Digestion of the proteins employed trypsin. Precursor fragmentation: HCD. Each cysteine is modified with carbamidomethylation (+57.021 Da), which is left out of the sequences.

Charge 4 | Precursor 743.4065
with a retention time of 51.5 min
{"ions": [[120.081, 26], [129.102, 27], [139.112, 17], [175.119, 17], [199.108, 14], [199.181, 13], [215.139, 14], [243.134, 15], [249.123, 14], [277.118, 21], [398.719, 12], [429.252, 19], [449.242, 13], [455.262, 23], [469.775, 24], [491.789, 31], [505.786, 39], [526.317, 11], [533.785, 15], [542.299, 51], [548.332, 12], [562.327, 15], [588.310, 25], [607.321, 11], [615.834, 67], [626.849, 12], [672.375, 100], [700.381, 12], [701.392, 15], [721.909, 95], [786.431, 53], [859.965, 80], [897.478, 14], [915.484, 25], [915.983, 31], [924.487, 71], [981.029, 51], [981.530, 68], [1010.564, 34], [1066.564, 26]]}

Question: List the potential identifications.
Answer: TPEKRGDLIIEFEVIFPERIPQTSR (99%)

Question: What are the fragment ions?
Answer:
120.081: F immonium
175.119: y1
199.108: b2
215.139: internal-IE-CO
243.134: internal-IE
249.123: internal-EF-CO
277.118: internal-EF
429.252: y7²⁺
449.242: b8²⁺
505.786: b9²⁺
533.785: y9-NH3²⁺
542.299: y9²⁺
562.327: b10²⁺
588.310: y5
607.321: y10-NH3²⁺
615.834: y10²⁺
626.849: b11²⁺
672.375: y11²⁺
700.381: b12²⁺
701.392: y6
721.909: y12²⁺
786.431: y13²⁺
859.965: y14²⁺
897.478: b8
915.484: y15-H2O²⁺
915.983: y15-H2O²⁺ M+1
924.487: y15²⁺
981.029: y16²⁺
981.530: y16²⁺ M+1
1010.564: b9
1066.564: y9-NH3

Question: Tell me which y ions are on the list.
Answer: y1, y5, y6, y7, y9, y10, y11, y12, y13, y14, y15 and y16.

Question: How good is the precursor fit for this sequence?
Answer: m/z (calc) = 743.4066; error = -0.2 ppm.

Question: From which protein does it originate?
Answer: DnaJ homolog subfamily B member 1 (DNAJB1, P25685), residues 307 to 331.

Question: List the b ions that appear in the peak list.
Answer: b2, b8, b9, b10, b11 and b12.